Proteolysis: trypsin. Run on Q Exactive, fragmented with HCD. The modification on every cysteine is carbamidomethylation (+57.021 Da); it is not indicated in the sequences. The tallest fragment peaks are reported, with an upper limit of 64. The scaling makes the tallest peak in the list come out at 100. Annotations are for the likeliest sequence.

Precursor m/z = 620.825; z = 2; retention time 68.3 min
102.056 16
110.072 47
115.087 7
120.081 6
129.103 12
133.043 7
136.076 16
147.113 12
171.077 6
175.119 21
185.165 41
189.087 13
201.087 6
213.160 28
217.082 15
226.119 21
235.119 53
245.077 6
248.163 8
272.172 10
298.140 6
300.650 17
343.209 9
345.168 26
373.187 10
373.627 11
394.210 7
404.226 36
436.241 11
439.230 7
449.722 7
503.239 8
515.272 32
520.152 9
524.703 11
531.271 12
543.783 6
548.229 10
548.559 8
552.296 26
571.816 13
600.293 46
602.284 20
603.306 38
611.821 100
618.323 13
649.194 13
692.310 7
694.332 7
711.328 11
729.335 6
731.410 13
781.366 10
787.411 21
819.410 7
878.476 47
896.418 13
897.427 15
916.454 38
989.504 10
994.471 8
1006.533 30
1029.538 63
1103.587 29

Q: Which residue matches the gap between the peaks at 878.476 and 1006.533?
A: Gap 128.057: glutamine (Q), residue mass 128.059.

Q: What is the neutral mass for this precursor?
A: From (m/z − 1.00728) × 2 we get 1239.635 Da.

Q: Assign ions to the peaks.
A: 110.072 is imm. H, 120.081 is imm. F, 175.119 is y1, 235.119 is b2, 345.168 is b3-H2O, 373.187 is internal-PQF, 404.226 is y4, 543.783 is y10-NH3²⁺, 552.296 is y10²⁺, 611.821 is prec-H2O²⁺, 618.323 is y6, 731.410 is y7, 819.410 is b7-H2O, 878.476 is y8, 989.504 is y9-NH3, 1006.533 is y9, 1103.587 is y10

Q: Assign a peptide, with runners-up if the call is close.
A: HPQFIVDGATR [99%]

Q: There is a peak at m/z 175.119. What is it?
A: At m/z 175.119 the ion is y1, which denotes the last residue (R), charge 1+.